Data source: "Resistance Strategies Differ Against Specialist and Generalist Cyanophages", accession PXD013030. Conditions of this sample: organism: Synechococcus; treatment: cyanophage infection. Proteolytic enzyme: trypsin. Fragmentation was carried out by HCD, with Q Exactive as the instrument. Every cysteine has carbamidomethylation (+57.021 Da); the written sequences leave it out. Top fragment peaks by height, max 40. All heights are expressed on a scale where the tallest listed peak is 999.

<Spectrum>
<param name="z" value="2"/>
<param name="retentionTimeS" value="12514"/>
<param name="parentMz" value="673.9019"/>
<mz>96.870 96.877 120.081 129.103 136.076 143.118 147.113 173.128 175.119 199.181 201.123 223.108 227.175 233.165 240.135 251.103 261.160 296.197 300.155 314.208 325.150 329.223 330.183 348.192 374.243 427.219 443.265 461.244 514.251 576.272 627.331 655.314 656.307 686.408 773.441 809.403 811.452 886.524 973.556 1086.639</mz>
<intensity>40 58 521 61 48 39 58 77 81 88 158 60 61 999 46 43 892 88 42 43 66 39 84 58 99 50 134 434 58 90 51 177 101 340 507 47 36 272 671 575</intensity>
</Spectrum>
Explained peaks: y1 +K (147.11) | y6 (686.41) | y7 +S (773.44) | y8 +L (886.52) | y9 +S (973.56) | y10 +L (1086.64) | b2 +FL (261.16) | b3 +L (374.24) | y1-H2O (129.10) | b4-H2O (443.27) | a2 (233.17) | int LS-CO (173.13) | int LL-CO (199.18) | int LS (201.12) | int LL (227.18) | int LLS-H2O (296.20) | int LLS (314.21) | int PSEI (427.22) | immonium F (120.08)
First choice: FLLSLSPSEILK 99%
PTMs: none | Molecular formula: C64H107N13O18 | Mass error: +2.6 ppm | Backbone bonds with an ion: 6 of 11 | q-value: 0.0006 | Precursor neutral mass: 1345.789 Da